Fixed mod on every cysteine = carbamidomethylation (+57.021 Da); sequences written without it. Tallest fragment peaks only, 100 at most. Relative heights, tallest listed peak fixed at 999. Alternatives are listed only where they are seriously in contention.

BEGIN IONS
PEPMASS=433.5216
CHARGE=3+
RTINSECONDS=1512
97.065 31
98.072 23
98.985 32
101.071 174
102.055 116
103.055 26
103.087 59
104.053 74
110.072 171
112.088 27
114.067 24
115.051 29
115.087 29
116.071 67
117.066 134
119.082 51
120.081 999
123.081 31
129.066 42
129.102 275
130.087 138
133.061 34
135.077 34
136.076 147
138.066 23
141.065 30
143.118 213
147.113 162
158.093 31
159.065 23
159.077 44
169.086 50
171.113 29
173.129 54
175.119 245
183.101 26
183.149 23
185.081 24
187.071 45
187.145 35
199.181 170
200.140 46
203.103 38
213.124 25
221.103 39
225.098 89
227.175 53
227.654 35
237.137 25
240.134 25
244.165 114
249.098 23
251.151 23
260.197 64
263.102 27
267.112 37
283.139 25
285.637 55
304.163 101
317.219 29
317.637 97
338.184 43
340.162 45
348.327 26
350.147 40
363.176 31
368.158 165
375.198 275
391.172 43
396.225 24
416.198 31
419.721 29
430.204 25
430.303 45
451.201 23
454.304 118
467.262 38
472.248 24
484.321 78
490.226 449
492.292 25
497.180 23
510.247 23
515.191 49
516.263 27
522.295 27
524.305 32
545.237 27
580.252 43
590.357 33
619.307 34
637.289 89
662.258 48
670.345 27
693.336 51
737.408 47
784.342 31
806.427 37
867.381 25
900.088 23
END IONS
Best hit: TEHM(ox)FFDAER [99%]
Molecular formula: C56H79N15O19S | Precursor error: +2.5 ppm | Matched intensity: 42% | Backbone bonds with an ion: 7 of 9 | Source protein: Pyruvate, phosphate dikinase (ppdK, B0MAG9) | Residues: 562-571 | Species: Anaerostipes caccae | Order not shown by the fragments: T1-H3
Peak annotations:
102.055	imm(E)
104.053	imm(M)
110.072	imm(H)
112.088	imm(R-17)
120.081	imm(F)
158.093	y(1)-17
175.119	y(1)
203.103	a(2)
249.098	b(4)-18^2+
304.163	y(2)
340.162	a(3)
350.147	b(3)-18
368.158	b(3)
375.198	y(3)
490.226	y(4)
497.180	b(4)-18
515.191	b(4)
637.289	y(5)
662.258	b(5)

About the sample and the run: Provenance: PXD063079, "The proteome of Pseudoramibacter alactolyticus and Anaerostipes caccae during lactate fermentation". Organisms in this study: Anaerostipes caccae and Pseudoramibacter alactolyticus. The sample: material: cells; time: mid-exponential phase. Proteins were proteolysed with trypsin. Instrument = Q Exactive; fragmentation = HCD.